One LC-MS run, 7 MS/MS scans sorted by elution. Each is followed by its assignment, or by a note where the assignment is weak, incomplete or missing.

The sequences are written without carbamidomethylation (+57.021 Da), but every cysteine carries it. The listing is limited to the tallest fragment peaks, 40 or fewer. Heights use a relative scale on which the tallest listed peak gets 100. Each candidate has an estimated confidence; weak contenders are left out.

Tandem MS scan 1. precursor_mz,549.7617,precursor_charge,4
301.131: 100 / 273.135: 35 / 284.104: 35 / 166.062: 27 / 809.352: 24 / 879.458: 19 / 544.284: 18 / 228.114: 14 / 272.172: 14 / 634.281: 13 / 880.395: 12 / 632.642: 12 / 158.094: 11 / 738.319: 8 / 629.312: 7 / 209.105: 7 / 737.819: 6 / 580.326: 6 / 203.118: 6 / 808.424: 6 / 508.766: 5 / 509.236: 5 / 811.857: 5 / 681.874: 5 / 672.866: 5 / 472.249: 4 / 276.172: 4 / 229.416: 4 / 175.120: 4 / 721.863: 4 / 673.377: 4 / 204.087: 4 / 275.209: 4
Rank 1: YHPDRNPNDAHAQEEFKK
Certainty: strong, 90%
Matched peaks:
301.131: 100 = b2 / 273.135: 35 = a2 / 284.104: 35 = n/a / 166.062: 27 = n/a / 809.352: 24 = n/a / 879.458: 19 = y7 / 544.284: 18 = y9++ / 228.114: 14 = n/a / 272.172: 14 = n/a / 634.281: 13 = n/a / 880.395: 12 = n/a / 632.642: 12 = y16+++ / 158.094: 11 = n/a / 738.319: 8 = n/a / 629.312: 7 = n/a / 209.105: 7 = int AH / 737.819: 6 = n/a / 580.326: 6 = n/a / 203.118: 6 = n/a / 808.424: 6 = y6 / 508.766: 5 = y8++ / 509.236: 5 = n/a / 811.857: 5 = n/a / 681.874: 5 = n/a / 672.866: 5 = n/a / 472.249: 4 = n/a / 276.172: 4 = int FK / 229.416: 4 = n/a / 175.120: 4 = n/a / 721.863: 4 = n/a / 673.377: 4 = n/a / 204.087: 4 = n/a / 275.209: 4 = y2

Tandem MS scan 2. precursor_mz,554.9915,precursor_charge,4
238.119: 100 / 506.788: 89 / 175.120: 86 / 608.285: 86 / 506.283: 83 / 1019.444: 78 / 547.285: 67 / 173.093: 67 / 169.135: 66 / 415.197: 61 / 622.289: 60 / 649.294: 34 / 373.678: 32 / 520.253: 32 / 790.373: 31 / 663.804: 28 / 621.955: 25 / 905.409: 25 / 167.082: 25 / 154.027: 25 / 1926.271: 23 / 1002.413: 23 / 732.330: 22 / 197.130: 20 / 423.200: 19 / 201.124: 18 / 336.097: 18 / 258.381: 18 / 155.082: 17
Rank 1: ATT[Phospho]PEGHVEPVNDNEEKDR
Certainty: strong, 85%
Matched peaks:
238.119: 100 = n/a / 506.788: 89 = n/a / 175.120: 86 = y1 / 608.285: 86 = y10++ / 506.283: 83 = n/a / 1019.444: 78 = y8 / 547.285: 67 = y4 / 173.093: 67 = b2 / 169.135: 66 = int PV-CO / 415.197: 61 = n/a / 622.289: 60 = n/a / 649.294: 34 = int PEGHVE / 373.678: 32 = n/a / 520.253: 32 = int PEGHV / 790.373: 31 = y6 / 663.804: 28 = y11-H2O++ / 621.955: 25 = y16+++ / 905.409: 25 = n/a / 167.082: 25 = n/a / 154.027: 25 = n/a / 1926.271: 23 = n/a / 1002.413: 23 = y8-NH3 / 732.330: 22 = n/a / 197.130: 20 = int PV / 423.200: 19 = int EGHV / 201.124: 18 = n/a / 336.097: 18 = b3-H2O / 258.381: 18 = n/a / 155.082: 17 = b2-H2O

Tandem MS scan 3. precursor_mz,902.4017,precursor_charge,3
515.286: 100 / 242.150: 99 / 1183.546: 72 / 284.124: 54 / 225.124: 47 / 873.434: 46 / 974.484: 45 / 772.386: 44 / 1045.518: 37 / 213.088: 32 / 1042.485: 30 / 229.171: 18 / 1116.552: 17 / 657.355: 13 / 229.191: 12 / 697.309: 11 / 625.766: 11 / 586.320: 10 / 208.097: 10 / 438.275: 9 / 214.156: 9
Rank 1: LQPDAPS[Phospho]GEKGDGDAAAATTDAAPAAEK
Certainty: strong, 90%
Matched peaks:
515.286: 100 = y5 / 242.150: 99 = b2 / 1183.546: 72 = y26-H3PO4++ / 284.124: 54 = int PDA / 225.124: 47 = b2-NH3 / 873.434: 46 = y9 / 974.484: 45 = y10 / 772.386: 44 = y8 / 1045.518: 37 = y11 / 213.088: 32 = int PD / 1042.485: 30 = n/a / 229.171: 18 = n/a / 1116.552: 17 = y12 / 657.355: 13 = y7 / 229.191: 12 = n/a / 697.309: 11 = n/a / 625.766: 11 = n/a / 586.320: 10 = y6 / 208.097: 10 = n/a / 438.275: 9 = n/a / 214.156: 9 = a2

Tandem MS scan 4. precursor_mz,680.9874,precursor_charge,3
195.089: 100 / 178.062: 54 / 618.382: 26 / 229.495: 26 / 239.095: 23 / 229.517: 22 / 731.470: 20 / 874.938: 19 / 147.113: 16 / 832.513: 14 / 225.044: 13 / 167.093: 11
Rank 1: GHSEEGDKS[Phospho]TTTLSTIAVK
Certainty: weak, 40%
Alternative assignments: GHS[Phospho]EEGDKSTTTLSTIAVK [very weak, 25%]; GHSEEGDKST[Phospho]TTLSTIAVK [very weak, 15%]; GHSEEGDKSTT[Phospho]TLSTIAVK [very weak, 5%]
Localization is not certain.
Matched peaks (top candidate):
195.089: 100 = b2 / 178.062: 54 = n/a / 618.382: 26 = y6 / 229.495: 26 = n/a / 239.095: 23 = n/a / 229.517: 22 = n/a / 731.470: 20 = y7 / 874.938: 19 = y17-H3PO4++ / 147.113: 16 = y1 / 832.513: 14 = y8 / 225.044: 13 = n/a / 167.093: 11 = a2

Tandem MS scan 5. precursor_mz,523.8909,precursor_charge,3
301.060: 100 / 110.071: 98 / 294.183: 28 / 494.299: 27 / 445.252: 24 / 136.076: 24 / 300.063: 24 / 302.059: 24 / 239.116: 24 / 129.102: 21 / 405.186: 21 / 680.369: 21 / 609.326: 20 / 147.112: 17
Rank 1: HTS[Phospho]PADSNADSLFK
Certainty: strong, 85%
Alternative assignments: HTSPADS[Phospho]NADSLFK [very weak, 10%]
Localization is not certain.
Matched peaks (top candidate):
301.060: 100 = n/a / 110.071: 98 = immonium H / 294.183: 28 = y2 / 494.299: 27 = y4 / 445.252: 24 = n/a / 136.076: 24 = n/a / 300.063: 24 = n/a / 302.059: 24 = n/a / 239.116: 24 = b2 / 129.102: 21 = y1-H2O / 405.186: 21 = b4-H3PO4 / 680.369: 21 = y6 / 609.326: 20 = y5 / 147.112: 17 = y1

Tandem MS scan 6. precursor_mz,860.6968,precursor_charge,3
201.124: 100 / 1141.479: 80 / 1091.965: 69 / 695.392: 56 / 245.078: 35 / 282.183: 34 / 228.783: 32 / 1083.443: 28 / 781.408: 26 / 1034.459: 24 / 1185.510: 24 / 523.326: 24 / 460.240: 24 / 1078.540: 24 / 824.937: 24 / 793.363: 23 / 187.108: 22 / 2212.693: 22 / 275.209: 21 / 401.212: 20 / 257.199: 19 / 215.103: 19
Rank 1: LSVDEDEDEDEKS[Phospho]LDEETFKK
Certainty: strong, 90%
Matched peaks:
201.124: 100 = b2 / 1141.479: 80 = n/a / 1091.965: 69 = y18-H3PO4++ / 695.392: 56 = n/a / 245.078: 35 = int DE / 282.183: 34 = b3-H2O / 228.783: 32 = n/a / 1083.443: 28 = y17++ / 781.408: 26 = y6 / 1034.459: 24 = y17-H3PO4++ / 1185.510: 24 = n/a / 523.326: 24 = y4 / 460.240: 24 = n/a / 1078.540: 24 = y9-H3PO4 / 824.937: 24 = n/a / 793.363: 23 = n/a / 187.108: 22 = int SV / 2212.693: 22 = n/a / 275.209: 21 = y2 / 401.212: 20 = n/a / 257.199: 19 = y2-H2O / 215.103: 19 = int VD

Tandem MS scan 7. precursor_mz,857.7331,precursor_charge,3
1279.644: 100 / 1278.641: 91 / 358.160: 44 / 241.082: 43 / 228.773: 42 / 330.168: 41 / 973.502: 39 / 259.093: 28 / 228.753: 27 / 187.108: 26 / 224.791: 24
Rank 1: [Acetyl]-TDVTS[Phospho]PVVDEKPCFGANPQIFK
Certainty: weak, 55%
Matched peaks:
1279.644: 100 = y11 isotope / 1278.641: 91 = y11 / 358.160: 44 = b3 / 241.082: 43 = b2-H2O / 228.773: 42 = n/a / 330.168: 41 = a3 / 973.502: 39 = y17++ / 259.093: 28 = b2 / 228.753: 27 = n/a / 187.108: 26 = n/a / 224.791: 24 = n/a

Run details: Species sampled: Caenorhabditis elegans. The sample: material: whole animals, neuronal proteins labelled by TurboID; genotype: pan-neuronal pkc-1(A160E) gain of function; pan-neuronal TurboID; time: young adult; extract: streptavidin-enriched proteins, phosphopeptides. Protease for the digest: trypsin. Mass spectrometer Q Exactive HF, fragmentation HCD.